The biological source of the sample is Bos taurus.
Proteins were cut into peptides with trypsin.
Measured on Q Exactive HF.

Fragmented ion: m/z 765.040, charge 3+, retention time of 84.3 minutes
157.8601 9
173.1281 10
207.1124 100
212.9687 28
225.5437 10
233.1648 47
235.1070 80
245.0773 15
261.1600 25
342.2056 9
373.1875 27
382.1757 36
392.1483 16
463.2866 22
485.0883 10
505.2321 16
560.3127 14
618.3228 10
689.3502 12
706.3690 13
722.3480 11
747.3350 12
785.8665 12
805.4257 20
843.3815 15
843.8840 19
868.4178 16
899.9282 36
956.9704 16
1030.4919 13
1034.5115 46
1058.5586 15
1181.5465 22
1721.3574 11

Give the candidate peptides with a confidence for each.
AYFILDEFLM(ox)GGDVQDTSKK [confident]

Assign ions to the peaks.
207.1124 → a2
233.1648 → int. FI-CO
235.1070 → b2
245.0773 → int. DE
261.1600 → int. FI
382.1757 → b3
463.2866 → y4
689.3502 → y6-NH3
706.3690 → y6
785.8665 → y14++
805.4257 → y7
843.3815 → y15++
843.8840 → y15++ isotope
899.9282 → y16++
1034.5115 → y10
1181.5465 → y11

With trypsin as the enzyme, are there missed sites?
Missed after K19; count 1.

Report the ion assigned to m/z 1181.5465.
For m/z 1181.5465, the assignment is y11: the last 11 residues (MGGDVQDTSKK), charge 1+.

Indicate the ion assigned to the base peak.
That peak, m/z 207.1124, is a2: the first 2 residues (AY), charge 1+, minus CO.

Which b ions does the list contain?
b2 and b3.